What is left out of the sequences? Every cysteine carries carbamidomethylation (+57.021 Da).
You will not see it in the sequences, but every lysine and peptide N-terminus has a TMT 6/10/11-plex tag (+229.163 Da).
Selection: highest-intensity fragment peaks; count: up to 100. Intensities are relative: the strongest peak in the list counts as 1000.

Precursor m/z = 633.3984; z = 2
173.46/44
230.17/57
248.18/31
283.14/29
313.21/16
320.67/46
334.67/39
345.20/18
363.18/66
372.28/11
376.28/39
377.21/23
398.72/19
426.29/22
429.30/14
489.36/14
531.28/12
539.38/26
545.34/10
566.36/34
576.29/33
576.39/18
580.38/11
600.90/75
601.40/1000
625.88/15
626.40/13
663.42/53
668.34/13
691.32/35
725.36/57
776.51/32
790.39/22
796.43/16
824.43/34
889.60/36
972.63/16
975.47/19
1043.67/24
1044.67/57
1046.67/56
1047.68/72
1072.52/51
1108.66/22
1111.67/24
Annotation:
376.28 → y1 +K
489.36 → y2 +I
576.39 → y3 +S
663.42 → y4 +S
776.51 → y5 +I
889.60 → y6 +L
377.21 → b1 +M[+15.9949]
426.29 → b2-CH4SO
539.38 → b3-CH4SO
601.40 → parent-CH4SO++
230.17 → cleaved tag
Suggested sequence: M[+15.9949]LISSIK (fairly confident, 90%)
PTMs: oxidation on M1; Calculated monoisotopic mass: 1264.7830 Da; Share of listed intensity explained: 56%; Backbone bonds with an ion: 6 of 6; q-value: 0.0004; Protein: Inositol monophosphatase 1 (IMPA1, P29218); Residues: 53-59; Species: Homo sapiens; Order taken from the database: none
Apparently also in the isolation window: DWHGVPGQVDAAMAGR [z=3] - b2 531.28, y6 576.29, b3 668.34, y7 691.32, b4 725.36, y8 790.39, b5 824.43, y10 975.47, y11 1072.52

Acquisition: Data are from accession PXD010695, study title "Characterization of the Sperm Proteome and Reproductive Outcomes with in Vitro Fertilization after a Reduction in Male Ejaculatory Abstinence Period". The specimen is from Homo sapiens. Conditions of this sample: material: sperm from semen; clinical group: normal. Enzymatic digestion was performed using trypsin. MS instrument: Orbitrap Fusion | fragmentation: HCD.